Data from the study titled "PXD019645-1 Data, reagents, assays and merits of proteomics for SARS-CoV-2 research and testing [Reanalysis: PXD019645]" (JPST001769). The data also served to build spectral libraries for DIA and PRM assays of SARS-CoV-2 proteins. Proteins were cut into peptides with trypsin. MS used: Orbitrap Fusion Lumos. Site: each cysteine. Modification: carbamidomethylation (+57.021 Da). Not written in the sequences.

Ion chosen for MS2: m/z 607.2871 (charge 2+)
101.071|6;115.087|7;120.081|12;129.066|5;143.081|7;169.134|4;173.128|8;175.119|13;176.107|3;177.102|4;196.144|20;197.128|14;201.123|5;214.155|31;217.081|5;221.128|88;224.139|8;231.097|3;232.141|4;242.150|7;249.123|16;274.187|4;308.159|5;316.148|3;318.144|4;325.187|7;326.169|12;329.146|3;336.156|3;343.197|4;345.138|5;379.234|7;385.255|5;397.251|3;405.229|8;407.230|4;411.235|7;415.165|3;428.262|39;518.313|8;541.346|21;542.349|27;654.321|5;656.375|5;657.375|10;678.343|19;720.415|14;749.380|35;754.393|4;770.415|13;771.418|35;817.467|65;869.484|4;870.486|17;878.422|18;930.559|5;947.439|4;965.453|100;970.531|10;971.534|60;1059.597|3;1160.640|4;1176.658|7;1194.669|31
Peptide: TFSEACLMVR (0.99)
Modifications: only the fixed ones
Formula: C51H84N14O16S2
Matched intensity: 37%
Cleavages seen: 8 of 9
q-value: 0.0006
Neutral mass: 1212.560 Da
Peak annotations:
Imm-F 120.081
y1 175.119
a2 221.128
b2 249.123
y2 274.187
a3 308.159
b3-H2O 318.144
b3 336.156
y3 405.229
y4 518.313
y5 678.343
y6 749.380
y7 878.422
y8-H2O 947.439
y8 965.453